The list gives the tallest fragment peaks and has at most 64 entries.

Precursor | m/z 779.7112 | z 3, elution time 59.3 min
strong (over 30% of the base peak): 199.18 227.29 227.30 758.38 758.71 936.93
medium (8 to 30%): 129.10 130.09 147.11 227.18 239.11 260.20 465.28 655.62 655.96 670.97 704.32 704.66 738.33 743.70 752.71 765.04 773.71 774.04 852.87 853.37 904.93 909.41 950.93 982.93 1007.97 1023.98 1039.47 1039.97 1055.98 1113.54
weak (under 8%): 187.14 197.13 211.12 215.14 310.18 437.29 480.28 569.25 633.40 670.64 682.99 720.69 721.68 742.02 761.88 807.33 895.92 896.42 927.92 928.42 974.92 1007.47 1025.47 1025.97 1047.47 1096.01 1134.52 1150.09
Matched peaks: y(1) 147.11, y(2) 260.20, y(3)++ 187.14, y(5) 633.40, y(16)++ 936.93, y(17)+++ 670.64, y(18)++ 1055.98, y(18)+++ 704.32, y(19)+++ 742.02, b(2) 227.18, b(4) 465.28, b(15)++ 852.87, b(16)++ 909.41, b(17)++ 982.93, b(18)++ 1039.47, b(19)++ 1096.01, y(1)-H2O 129.10, y(1)-NH3 130.09, y(16)-CH4SO++ 904.93, y(16)-H2O++ 927.92, y(16)-NH3++ 928.42, y(18)-CH4SO++ 1023.98, y(18)-NH3++ 1047.47, a(2) 199.18, a(4) 437.29, precursor-CH4SO+++ 758.38, precursor-H2O+++ 773.71, precursor-NH3+++ 774.04, y(17)+++ isotope 670.97, y(18)+++ isotope 704.66, precursor-CH4SO+++ isotope 758.71, b(15)++ isotope 853.37, b(18)++ isotope 1039.97
Proposed peptide: IITHPNFNGNTLDNDIM[+15.9949]LIK with a calcium ion in place of two protons (+37.947 Da) (unlocalised)
Posterior probability: 40%
Measured neutral mass: 2336.112 Da

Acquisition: Sample origin: Homo sapiens. The peptides result from digestion with trypsin. Mass spectrometer: Orbitrap Exploris 480. Fragmentation method: HCD.